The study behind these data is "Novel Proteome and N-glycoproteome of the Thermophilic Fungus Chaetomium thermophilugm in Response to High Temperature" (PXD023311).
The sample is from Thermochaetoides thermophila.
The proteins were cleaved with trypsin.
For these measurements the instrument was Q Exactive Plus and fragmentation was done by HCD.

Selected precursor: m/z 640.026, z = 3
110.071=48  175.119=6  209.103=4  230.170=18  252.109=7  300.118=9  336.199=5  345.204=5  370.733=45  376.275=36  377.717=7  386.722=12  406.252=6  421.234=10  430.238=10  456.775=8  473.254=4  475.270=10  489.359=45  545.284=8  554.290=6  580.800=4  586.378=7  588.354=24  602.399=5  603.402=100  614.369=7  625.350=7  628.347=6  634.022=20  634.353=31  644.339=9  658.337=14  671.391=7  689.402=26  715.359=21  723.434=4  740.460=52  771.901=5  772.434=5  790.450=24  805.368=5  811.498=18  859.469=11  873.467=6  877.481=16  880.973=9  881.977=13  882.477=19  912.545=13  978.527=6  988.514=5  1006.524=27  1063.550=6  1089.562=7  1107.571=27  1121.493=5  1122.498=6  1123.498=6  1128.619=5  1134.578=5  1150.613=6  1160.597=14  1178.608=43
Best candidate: [TMT6plex]-SGTLTTSETAHNLK[TMT6plex]
Confidence in the match: 0.99
Modified residues: a TMT 6/10/11-plex tag on the N-terminus and a TMT 6/10/11-plex tag on K14
Formula: C76[13C]8H142N20[15N]2O28
Explained intensity: 79%
Bond coverage: 11 of 13
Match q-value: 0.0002
Source protein: Elongation factor 2 (CTHT_0033570, G0S5T7)
Position in protein: 468-481
Fragment annotation:
mz,ion
110.07,H immonium
209.10,internal-AH
230.17,intact tag
252.11,internal-HN
370.73,y4 2+
376.28,y1
406.25,y5 2+
456.78,y6 2+
475.27,b3
489.36,y2
586.38,y3-NH3
588.35,b4
603.40,y3
634.02,p-H2O 3+
634.35,p-NH3 3+
658.34,b11 2+
671.39,b5-H2O
689.40,b5
715.36,b12 2+
723.43,y4-NH3
740.46,y4
771.90,b13 2+
772.43,b6-H2O
790.45,b6
811.50,y5
859.47,b7-H2O
877.48,b7
912.55,y6
978.53,a8
988.51,b8-H2O
1006.52,b8
1089.56,b9-H2O
1107.57,b9
1128.62,y8
1150.61,a10
1160.60,b10-H2O
1178.61,b10